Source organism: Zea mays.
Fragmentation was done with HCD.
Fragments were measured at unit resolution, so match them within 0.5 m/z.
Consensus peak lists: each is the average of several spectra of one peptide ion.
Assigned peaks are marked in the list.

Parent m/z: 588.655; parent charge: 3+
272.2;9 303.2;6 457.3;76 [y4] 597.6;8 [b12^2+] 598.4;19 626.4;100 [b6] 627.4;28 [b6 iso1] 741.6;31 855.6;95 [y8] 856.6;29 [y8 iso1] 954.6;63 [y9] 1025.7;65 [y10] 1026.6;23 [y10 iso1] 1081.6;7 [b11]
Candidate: RSSASHLAVDGILPGQR 99%